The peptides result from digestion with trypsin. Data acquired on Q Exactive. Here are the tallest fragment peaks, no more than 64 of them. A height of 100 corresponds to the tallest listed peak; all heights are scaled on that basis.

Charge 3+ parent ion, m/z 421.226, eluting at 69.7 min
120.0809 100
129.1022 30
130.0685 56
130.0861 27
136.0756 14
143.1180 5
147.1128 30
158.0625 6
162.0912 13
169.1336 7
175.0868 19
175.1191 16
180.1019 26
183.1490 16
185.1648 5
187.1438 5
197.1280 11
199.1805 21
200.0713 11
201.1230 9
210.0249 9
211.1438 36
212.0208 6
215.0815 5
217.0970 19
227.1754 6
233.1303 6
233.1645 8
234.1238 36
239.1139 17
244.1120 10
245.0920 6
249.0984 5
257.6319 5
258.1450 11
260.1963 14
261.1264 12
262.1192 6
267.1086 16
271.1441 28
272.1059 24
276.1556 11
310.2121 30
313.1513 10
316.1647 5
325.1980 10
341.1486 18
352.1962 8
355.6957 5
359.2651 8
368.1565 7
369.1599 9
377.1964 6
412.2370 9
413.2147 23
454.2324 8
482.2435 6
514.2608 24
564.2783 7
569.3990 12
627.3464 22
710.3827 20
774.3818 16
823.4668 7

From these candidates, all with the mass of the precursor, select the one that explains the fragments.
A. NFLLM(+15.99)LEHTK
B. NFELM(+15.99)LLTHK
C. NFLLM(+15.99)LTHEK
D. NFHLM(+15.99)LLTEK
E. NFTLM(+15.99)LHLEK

Answer C: NFLLM(+15.99)LTHEK.

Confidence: secure, 99%
What each peak is: 120.08 is imm(F) | 129.10 is y1-H2O | 130.07 is y2-NH3^2 | 130.09 is y1-NH3 | 147.11 is y1 | 234.12 is a2 | 245.09 is b2-NH3 | 257.63 is y4^2 | 258.15 is y2-H2O | 262.12 is b2 | 276.16 is y2 | 352.20 is LTH internal | 368.16 is THE internal | 413.21 is y3 | 514.26 is y4 | 627.35 is y5 | 710.38 is y6-CH4SO | 774.38 is y6 | 823.47 is y7-CH4SO